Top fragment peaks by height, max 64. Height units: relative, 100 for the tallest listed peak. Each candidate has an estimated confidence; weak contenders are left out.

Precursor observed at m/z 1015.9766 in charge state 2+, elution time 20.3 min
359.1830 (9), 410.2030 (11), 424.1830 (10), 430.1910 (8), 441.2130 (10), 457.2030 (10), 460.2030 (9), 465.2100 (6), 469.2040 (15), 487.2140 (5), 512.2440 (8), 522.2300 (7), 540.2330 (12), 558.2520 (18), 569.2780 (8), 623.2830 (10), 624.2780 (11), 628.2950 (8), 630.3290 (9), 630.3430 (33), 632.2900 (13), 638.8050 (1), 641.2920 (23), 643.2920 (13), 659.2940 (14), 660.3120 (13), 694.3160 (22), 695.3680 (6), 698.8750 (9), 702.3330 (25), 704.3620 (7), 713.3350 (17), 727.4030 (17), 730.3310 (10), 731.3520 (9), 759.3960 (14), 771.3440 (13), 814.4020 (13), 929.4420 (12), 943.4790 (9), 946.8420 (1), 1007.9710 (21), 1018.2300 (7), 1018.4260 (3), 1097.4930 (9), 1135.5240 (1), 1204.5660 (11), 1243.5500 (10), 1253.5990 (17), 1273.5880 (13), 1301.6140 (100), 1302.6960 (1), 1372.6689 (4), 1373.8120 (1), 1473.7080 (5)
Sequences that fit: {"SAAGAEATAPSSSGQQPWATR": "90%"}
Chemical formula: C84H131N27O32 | Theoretical neutral mass: 2029.9453 Da | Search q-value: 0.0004 | Organism: Chlamydomonas reinhardtii | Measured neutral mass: 2029.939 Da | Order not fixed by the main ion series: S1-E6, G14-Q15, P17-R21
Ion assignments:
469.2040: b6-H2O
487.2140: b6
540.2330: b7-H2O
558.2520: b7
630.3290: y5
641.2920: b8-H2O
659.2940: b8
730.3310: b9
943.4790: y8
1204.5660: y11
1273.5880: b15
1301.6140: y12
1372.6689: y13
1473.7080: y14

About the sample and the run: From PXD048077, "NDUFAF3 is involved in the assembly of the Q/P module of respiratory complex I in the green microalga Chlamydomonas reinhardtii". The sample was prepared from Chlamydomonas reinhardtii. The sample: material: purified mitochondria; extract: immunoprecipitation eluate. Proteolysis: trypsin. Data acquired on Q Exactive.